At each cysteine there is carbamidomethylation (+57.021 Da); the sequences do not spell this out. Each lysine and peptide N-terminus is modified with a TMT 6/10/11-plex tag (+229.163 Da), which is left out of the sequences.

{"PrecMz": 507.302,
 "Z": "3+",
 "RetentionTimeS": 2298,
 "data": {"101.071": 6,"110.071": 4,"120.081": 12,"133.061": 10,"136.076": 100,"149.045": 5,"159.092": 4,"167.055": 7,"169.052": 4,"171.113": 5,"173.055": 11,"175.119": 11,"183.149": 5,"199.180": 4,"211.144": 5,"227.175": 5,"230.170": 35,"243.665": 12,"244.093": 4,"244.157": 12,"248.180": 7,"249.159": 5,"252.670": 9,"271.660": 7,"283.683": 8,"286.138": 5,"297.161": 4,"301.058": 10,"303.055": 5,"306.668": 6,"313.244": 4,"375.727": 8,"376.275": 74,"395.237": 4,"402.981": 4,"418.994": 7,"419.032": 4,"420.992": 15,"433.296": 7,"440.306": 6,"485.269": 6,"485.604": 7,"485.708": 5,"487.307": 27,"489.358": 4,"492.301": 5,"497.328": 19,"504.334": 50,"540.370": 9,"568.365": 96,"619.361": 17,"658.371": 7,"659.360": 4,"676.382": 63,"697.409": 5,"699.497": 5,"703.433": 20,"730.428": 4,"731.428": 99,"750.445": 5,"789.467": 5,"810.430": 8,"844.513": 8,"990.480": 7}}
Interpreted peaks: 101.071 is imm Q, 136.076 is imm Y, 171.113 is int. LG, 173.055 is int. GD, 230.170 is whole tag, 244.093 is int. DQ, 244.157 is y2-NH3²⁺, 252.670 is y2²⁺, 286.138 is int. LGD, 376.275 is y1, 395.237 is y5²⁺, 440.306 is b2, 487.307 is y2-NH3, 497.328 is b3, 504.334 is y2, 540.370 is a4, 568.365 is b4, 619.361 is y3, 658.371 is y4-H2O, 659.360 is y4-NH3, 676.382 is y4, 703.433 is a5, 731.428 is b5, 789.467 is y5, 844.513 is b6
Call: PLGAYLGDQK
Confidence in the match: 0.99
Competing matches: none
Modified residues: only the fixed ones; Formula: C64[13C]8H116N14[15N]2O19; Calculated mass: 1518.8812 Da; Matched intensity: 74%; Cleavages seen: 8 of 9; Measured neutral mass: 1518.884 Da; Order taken from the database: P1-L2

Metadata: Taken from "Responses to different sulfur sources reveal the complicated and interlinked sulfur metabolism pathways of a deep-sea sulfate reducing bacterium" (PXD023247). The material is from Oceanidesulfovibrio marinus. Recorded for this sample: run type: fraction series; strain: CS1; material: cells. enzyme=trypsin. These are HCD spectra acquired on Q Exactive Plus.